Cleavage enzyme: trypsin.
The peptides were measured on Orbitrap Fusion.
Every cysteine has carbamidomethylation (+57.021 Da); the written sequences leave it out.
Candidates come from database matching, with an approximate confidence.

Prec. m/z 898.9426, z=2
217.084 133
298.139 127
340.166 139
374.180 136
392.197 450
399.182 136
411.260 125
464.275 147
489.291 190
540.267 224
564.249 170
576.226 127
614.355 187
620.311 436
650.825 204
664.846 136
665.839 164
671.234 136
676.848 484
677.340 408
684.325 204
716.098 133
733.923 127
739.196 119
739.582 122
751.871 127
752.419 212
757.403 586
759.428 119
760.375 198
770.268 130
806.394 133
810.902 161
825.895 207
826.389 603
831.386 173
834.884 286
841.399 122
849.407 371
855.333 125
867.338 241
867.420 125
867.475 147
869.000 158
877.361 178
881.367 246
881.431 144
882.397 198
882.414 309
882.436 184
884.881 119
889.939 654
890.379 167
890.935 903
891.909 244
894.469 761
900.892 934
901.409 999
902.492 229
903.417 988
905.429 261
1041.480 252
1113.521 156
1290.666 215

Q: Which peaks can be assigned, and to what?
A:
392.197 → y3
564.249 → y5
677.340 → y6
903.417 → y8
620.311 → y11^2
676.848 → y12^2
849.407 → y15^2
757.403 → b7
894.469 → b8
1290.666 → b12
760.375 → b14^2
825.895 → b15^2
298.139 → b3-H2O
540.267 → b5-H2O
751.871 → b14-NH3^2
889.939 → precursor-H2O^2

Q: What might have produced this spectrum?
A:
#1 VSEELKAHPELGDNMK | 99%

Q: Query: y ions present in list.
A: y3, y5, y6, y8, y11, y12 and y15.

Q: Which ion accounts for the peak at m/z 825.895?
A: Identity of m/z 825.895: b15^2 - the first 15 residues (VSEELKAHPELGDNM), charge 2+.